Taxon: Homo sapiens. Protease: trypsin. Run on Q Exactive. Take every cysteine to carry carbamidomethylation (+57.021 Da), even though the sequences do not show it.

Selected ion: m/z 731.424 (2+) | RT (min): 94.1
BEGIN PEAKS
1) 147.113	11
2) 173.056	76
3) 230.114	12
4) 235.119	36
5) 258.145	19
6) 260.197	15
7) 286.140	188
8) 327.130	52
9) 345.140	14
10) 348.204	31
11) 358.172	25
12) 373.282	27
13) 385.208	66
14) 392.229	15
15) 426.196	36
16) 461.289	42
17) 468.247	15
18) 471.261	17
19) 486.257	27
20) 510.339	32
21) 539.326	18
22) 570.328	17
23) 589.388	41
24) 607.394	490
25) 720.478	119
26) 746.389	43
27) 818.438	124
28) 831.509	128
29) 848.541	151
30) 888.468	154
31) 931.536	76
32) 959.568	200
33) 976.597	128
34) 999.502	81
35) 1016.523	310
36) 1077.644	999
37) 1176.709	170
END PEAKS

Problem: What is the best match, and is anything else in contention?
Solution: (carb)-ELVTQQLPHLLK
Probability: 90%
Other possibilities: none

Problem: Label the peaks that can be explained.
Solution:
147.11 → y1
173.06 → b1
230.11 → int TQ
235.12 → int PH
258.15 → a2
260.20 → y2
286.14 → b2
348.20 → int LPH
358.17 → int TQQ
373.28 → y3
385.21 → b3
461.29 → int LPHL
468.25 → b4-H2O
486.26 → b4
510.34 → y4
539.33 → y9++
607.39 → y5
720.48 → y6
831.51 → y7-NH3
848.54 → y7
959.57 → y8-NH3
976.60 → y8
1077.64 → y9
1176.71 → y10

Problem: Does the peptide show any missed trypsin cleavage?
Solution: No, none.

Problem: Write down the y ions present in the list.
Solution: y1, y2, y3, y4, y5, y6, y7, y8, y9 and y10.